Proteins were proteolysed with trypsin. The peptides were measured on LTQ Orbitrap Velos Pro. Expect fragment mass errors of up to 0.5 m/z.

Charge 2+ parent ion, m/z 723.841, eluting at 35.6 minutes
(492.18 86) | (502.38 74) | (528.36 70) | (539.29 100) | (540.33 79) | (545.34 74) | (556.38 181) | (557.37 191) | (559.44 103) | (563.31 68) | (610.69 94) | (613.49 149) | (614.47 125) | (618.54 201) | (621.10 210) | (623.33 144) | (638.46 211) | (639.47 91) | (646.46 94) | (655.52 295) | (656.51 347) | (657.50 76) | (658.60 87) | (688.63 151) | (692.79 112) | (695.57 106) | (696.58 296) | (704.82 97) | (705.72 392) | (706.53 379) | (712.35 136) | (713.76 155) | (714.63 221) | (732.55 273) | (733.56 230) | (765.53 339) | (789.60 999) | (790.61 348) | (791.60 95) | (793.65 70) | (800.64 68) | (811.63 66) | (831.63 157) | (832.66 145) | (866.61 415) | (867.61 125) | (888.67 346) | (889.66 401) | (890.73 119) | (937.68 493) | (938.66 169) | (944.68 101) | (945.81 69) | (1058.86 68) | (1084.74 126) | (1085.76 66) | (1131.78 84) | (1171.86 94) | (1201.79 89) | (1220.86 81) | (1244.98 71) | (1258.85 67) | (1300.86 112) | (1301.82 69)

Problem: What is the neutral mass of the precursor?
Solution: In daltons, 1445.667, from (m/z − 1.00728) × 2.

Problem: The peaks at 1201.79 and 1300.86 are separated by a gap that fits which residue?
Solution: The residue mass of valine (V) is 99.07, which matches the gap of 99.07.

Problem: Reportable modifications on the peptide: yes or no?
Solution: No, there is none to report.

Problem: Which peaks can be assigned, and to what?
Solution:
618.54 → y5
765.53 → y6 +F
866.61 → y7 +T
937.68 → y8 +A
1084.74 → y9 +F
1171.86 → y10 +S
1258.85 → y11 +S
1201.79 → b11
1300.86 → b12 +V
563.31 → b6-H2O
811.63 → b8-H2O
867.61 → y7 M+1
938.66 → y8 M+1
1085.76 → y9 M+1
1301.82 → b12 M+1

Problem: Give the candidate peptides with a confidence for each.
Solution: TSSSFATFEQDVK
Match probability: 0.99

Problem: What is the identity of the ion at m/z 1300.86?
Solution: Assignment for m/z 1300.86: b12, i.e. the first 12 residues (TSSSFATFEQDV), charge 1+.

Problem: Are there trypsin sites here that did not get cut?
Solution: No, none.

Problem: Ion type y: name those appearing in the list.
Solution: y5, y6, y7, y8, y9, y10 and y11.

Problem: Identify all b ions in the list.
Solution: b11 and b12.